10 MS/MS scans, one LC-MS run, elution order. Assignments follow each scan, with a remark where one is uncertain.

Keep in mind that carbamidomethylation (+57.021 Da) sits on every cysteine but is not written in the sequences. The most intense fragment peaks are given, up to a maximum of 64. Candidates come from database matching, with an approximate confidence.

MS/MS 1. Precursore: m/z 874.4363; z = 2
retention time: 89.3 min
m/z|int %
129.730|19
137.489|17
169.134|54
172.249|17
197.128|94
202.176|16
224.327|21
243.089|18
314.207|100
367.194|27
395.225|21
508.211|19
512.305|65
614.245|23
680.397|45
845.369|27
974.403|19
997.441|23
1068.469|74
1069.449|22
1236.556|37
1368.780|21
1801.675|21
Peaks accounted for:
ion	m/z
y3 +PVV	314.21
y5 +PT	512.31
y7 +PA	680.40
b6	614.25
b10	997.44
b11 +A	1068.47
b13 +PA	1236.56
internal PV-28	169.13
internal PV	197.13
internal PAPT	367.19
internal PTPV	395.23
Best candidate: NSSHSTPQSAAPAPTPVV [90%]

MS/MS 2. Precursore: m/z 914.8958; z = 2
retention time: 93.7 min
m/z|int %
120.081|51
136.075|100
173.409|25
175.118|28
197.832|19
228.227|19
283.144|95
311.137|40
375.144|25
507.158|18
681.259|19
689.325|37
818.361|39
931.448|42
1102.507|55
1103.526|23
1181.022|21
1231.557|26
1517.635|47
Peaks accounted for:
ion	m/z
y1 +R	175.12
y5	689.33
y6 +E	818.36
y7 +L	931.45
y9 +GN	1102.51
y10 +E	1231.56
y13 +GND	1517.64
b2 +YF	311.14
a2	283.14
F immonium	120.08
Y immonium	136.08
Best candidate: YFGNDEGNLEQEQER with an M+1 precursor [99%]

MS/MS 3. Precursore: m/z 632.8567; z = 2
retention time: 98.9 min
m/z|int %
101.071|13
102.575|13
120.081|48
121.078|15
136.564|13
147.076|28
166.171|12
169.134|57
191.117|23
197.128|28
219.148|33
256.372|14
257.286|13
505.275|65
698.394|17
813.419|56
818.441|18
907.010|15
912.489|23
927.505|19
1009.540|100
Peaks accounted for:
ion	m/z
y1 +Q	147.08
y6	698.39
y7 +D	813.42
y8 +V	912.49
y9 +P	1009.54
y9^2+	505.28
internal PV-28	169.13
internal PV	197.13
Q immonium	101.07
Best candidate: AAIPVDNARPLQ [90%]

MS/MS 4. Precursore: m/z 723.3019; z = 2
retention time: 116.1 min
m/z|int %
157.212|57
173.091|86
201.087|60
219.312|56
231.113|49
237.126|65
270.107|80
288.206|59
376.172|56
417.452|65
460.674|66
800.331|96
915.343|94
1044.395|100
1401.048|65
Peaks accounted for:
ion	m/z
y6	800.33
y7 +D	915.34
y8 +E	1044.40
b2 +EA	201.09
y3-17	376.17
b3-18	270.11
a2	173.09
Best candidate: EASLEDYEDSMR with an M+1 precursor [90%]

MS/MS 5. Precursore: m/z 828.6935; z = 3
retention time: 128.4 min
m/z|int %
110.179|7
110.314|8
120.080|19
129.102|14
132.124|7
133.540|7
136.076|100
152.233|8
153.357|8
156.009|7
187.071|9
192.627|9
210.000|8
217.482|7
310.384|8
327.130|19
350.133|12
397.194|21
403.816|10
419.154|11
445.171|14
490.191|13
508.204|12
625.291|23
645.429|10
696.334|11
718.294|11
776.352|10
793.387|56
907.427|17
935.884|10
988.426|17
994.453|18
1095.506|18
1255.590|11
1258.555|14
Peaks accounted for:
ion	m/z
y6	625.29
y7 +A	696.33
y8 +P	793.39
y8^2+	397.19
y9 +N	907.43
y10 +S	994.45
y11 +T	1095.51
y12 +Y	1258.56
y19^2+	988.43
b2 +GE	187.07
b3 +Y	350.13
b5 +SA	508.20
y1-18	129.10
y8-17	776.35
b4-18	419.15
b5-18	490.19
F immonium	120.08
Y immonium	136.08
Best candidate: GEYSAPGFTDAEYTSNPAGGSYNK with an M+1 precursor [90%]

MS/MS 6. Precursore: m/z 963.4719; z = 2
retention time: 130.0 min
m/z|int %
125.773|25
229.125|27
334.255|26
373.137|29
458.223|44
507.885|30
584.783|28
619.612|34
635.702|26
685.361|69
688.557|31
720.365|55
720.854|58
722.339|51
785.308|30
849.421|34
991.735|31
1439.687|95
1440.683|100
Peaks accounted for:
ion	m/z
y6	685.36
y13	1439.69
y13^2+	720.37
b4	373.14
y13 iso1	1440.68
Best candidate: GGEELPAQDEITPLGNER with an M+1 precursor [40%]; or GGEELPAQ(deam)DEITPLGNER [5%]

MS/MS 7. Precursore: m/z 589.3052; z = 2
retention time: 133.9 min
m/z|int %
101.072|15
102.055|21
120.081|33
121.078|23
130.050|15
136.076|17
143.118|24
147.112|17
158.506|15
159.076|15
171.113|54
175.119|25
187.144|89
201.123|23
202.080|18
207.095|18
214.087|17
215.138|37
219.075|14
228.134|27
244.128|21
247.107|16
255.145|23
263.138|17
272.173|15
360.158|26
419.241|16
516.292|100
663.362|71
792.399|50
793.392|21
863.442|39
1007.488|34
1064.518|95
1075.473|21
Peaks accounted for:
ion	m/z
y1 +R	175.12
y2 +P	272.17
y3 +F	419.24
y4 +P	516.29
y5 +F	663.36
y6 +E	792.40
y7 +A	863.44
y9 +GS	1007.49
y10 +G	1064.52
b2 +LG	171.11
b3 +G	228.13
y2-17	255.15
a2	143.12
internal SA	159.08
E immonium	102.06
F immonium	120.08
Best candidate: LGGSAEFPFPR [99%]

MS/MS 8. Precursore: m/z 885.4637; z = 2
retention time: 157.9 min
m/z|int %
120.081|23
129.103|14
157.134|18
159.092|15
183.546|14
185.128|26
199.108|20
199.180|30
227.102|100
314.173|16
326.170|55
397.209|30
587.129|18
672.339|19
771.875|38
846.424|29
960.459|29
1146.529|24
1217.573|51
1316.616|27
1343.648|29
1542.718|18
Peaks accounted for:
ion	m/z
y7	846.42
y8 +N	960.46
y9 +W	1146.53
y10 +A	1217.57
y13 +PEV	1542.72
y13^2+	771.88
y1-18	129.10
a2	199.18
internal PEV	326.17
internal PEVA	397.21
W immonium	159.09
Best candidate: IIPEVAWNNIDDIEK with an M+1 precursor [90%]

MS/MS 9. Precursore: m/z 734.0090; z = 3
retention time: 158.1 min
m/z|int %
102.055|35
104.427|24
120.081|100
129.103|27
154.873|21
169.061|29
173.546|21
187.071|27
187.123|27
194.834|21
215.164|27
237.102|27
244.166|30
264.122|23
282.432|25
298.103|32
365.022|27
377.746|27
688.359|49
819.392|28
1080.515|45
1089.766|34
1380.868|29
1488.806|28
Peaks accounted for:
ion	m/z
y2 +PK	244.17
y7	688.36
y11	1080.52
b2 +EG	187.07
y1-18	129.10
b2-18	169.06
b3-18	298.10
a1	102.06
F immonium	120.08
Best candidate: EGEGSGGFGDLIGGFMGGSDKPK with an M+1 precursor [60%]

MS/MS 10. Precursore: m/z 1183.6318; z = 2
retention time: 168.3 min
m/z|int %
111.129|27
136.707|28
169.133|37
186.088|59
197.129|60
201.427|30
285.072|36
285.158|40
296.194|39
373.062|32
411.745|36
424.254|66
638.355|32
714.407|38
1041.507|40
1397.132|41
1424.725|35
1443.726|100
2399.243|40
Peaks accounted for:
ion	m/z
y8	714.41
y15	1443.73
b2 +AN	186.09
b3 +V	285.16
internal PVVQ	424.25
internal PVVQVD	638.36
Best candidate: ANVPVVQVDPAFEGLDGGPGSLVK with an M+1 precursor [60%]

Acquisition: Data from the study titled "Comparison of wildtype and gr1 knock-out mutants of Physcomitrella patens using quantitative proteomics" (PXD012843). This one is from Physcomitrium patens. The sample: material: protonema; treatment: high light; time: 1 h; mixed genotypes: wild type background (plastid roGFP2 sensor line) and gr1 knockout. The proteins had been digested by trypsin. Measured on Q Exactive (HCD).